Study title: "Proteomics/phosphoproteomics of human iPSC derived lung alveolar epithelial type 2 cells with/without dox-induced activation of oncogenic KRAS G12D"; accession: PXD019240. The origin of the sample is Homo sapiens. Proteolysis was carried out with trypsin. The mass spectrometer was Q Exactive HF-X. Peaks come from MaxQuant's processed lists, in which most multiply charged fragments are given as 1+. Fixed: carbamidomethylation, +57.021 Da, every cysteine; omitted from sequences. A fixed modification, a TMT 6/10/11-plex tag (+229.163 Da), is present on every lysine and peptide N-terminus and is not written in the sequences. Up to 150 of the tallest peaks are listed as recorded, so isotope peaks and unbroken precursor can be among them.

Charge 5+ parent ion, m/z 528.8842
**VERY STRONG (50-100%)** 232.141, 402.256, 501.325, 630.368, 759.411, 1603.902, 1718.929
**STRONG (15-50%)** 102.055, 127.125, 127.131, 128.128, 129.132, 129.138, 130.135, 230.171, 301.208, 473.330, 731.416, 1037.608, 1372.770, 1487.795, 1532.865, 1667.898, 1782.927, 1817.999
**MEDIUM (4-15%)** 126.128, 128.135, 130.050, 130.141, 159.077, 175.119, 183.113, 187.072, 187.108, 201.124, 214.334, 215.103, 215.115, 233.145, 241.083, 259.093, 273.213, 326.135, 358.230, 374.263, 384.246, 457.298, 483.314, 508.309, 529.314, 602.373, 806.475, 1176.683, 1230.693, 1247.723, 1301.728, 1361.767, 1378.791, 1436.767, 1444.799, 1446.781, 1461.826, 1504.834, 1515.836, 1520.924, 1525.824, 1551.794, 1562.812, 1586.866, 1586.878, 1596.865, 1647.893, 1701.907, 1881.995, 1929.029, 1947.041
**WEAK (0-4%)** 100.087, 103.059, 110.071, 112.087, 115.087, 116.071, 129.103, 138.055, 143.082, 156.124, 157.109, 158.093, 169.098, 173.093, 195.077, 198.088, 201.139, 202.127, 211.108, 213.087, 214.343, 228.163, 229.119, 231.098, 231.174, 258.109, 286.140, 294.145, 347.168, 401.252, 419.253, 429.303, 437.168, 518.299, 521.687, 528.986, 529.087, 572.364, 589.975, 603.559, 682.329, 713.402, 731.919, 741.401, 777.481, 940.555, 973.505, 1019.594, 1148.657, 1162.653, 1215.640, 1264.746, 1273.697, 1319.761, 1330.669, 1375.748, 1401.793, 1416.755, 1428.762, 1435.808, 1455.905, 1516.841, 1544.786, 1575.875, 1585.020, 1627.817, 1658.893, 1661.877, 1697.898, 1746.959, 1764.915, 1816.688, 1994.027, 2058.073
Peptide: ATVEEVDAAM[+15.9949]NARPHKVDGR
Match confidence: high, 99%
Mods: oxidation on M10; Molecular formula: C105[13C]8H188N32[15N]2O36S; Theoretical neutral mass: 2639.3855 Da; Intensity explained: 80%; Cleavages seen: 16 of 19; Termini: one end was not made by the enzyme
Ion assignments:
| m/z | ion |
|---|---|
| 102.055 | imm(E) |
| 103.059 | imm(E) M+1 |
| 110.071 | imm(H) |
| 112.087 | imm(R-NH3) |
| 115.087 | AA-CO internal |
| 126.128 | reporter |
| 127.125 | reporter |
| 127.131 | reporter |
| 128.128 | reporter |
| 128.135 | reporter |
| 129.132 | reporter |
| 129.138 | reporter |
| 130.135 | reporter |
| 130.141 | reporter |
| 143.082 | AA internal |
| 157.109 | y1-H2O |
| 158.093 | y1-NH3 |
| 159.077 | DA-CO internal |
| 175.119 | y1 |
| 183.113 | TV-H2O internal |
| 187.072 | DA internal |
| 187.108 | VD-CO internal |
| 201.124 | TV internal |
| 202.127 | TV internal M+1 |
| 211.108 | VE-H2O internal |
| 215.103 | VD internal |
| 215.115 | y2-NH3 |
| 229.119 | VE internal |
| 230.171 | cleaved tag |
| 231.098 | EE-CO internal |
| 231.174 | cleaved tag M+1 |
| 232.141 | y2 |
| 233.145 | y2 M+1 |
| 241.083 | EE-H2O internal |
| 258.109 | DAA internal |
| 259.093 | EE internal |
| 273.213 | a1 |
| 286.140 | VDA internal |
| 301.208 | b1 |
| 347.168 | y3 |
| 374.263 | a2 |
| 384.246 | b2-H2O |
| 402.256 | b2 |
| 473.330 | a3 |
| 483.314 | b3-H2O |
| 501.325 | b3 |
| 572.364 | KVD internal |
| 602.373 | a4 |
| 630.368 | b4 |
| 731.416 | a5 |
| 741.401 | b5-H2O |
| 759.411 | b5 |
| 806.475 | PHKVD internal |
| 940.555 | y6 |
| 973.505 | b7 |
| 1019.594 | y7-H2O |
| 1037.608 | y7 |
| 1176.683 | y8-NH3 |
| 1247.723 | y9-NH3 |
| 1264.746 | y9 |
| 1361.767 | y10-NH3 |
| 1378.791 | y10 |
| 1461.826 | y11-CH4SO |
| 1525.824 | y11 |
| 1532.865 | y12-CH4SO |
| 1596.865 | y12 |
| 1603.902 | y13-CH4SO |
| 1667.898 | y13 |
| 1718.929 | y14-CH4SO |
| 1764.915 | y14-H2O |
| 1782.927 | y14 |
| 1817.999 | y15-CH4SO |
| 1881.995 | y15 |
| 1947.041 | y16-CH4SO |
| 1994.027 | y16-NH3 |